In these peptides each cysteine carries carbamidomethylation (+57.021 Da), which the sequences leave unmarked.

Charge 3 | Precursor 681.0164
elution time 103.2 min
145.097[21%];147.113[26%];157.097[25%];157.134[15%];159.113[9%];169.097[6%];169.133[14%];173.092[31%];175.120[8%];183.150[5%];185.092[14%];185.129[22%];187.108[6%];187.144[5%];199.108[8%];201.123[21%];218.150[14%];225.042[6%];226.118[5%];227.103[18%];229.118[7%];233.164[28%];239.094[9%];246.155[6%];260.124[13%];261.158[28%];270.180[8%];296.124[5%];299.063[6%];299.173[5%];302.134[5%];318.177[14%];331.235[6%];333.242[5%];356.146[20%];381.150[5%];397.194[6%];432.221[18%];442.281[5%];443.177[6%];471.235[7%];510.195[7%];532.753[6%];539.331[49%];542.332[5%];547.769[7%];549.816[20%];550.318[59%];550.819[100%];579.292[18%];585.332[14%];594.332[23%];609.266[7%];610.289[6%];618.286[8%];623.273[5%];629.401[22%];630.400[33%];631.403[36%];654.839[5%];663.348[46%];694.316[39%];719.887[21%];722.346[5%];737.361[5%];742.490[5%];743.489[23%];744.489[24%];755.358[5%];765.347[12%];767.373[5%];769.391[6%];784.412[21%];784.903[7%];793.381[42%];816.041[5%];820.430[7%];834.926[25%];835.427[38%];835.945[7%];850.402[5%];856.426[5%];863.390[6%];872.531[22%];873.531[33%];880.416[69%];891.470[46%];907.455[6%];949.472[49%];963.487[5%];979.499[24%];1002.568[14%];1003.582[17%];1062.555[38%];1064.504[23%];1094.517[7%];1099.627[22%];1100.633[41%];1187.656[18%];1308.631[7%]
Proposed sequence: GVLAVEHNELVSVDFNGNK (99%)
Mods: none | Molecular formula: C89H141N25O30 | Monoisotopic mass: 2040.0276 Da | Precursor error: -0.1 ppm | Intensity explained: 25% | Cleavages seen: 13 of 18 | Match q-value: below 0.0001 | Precursor neutral mass: 2040.027 Da
Peak identities:
m/z 147.11: y1
m/z 157.10: b2
m/z 261.16: y2
m/z 270.18: b3
m/z 302.13: int(SVD)
m/z 318.18: y3
m/z 381.15: int(EHN)
m/z 397.19: y7++
m/z 432.22: y4
m/z 510.20: int(EHNE)
m/z 579.29: y5
m/z 694.32: y6
m/z 793.38: y7
m/z 820.43: b8
m/z 863.39: y8-NH3
m/z 880.42: y8
m/z 949.47: b9
m/z 979.50: y9
m/z 1062.56: b10

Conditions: Sample conditions: organism: Bdellovibrio bacteriovorus; material: cells; extract: whole cell extract; method: Q Exactive, HCD, 120 min gradient. Peptides were generated by digestion with trypsin. The technique used to fragment the peptides was HCD.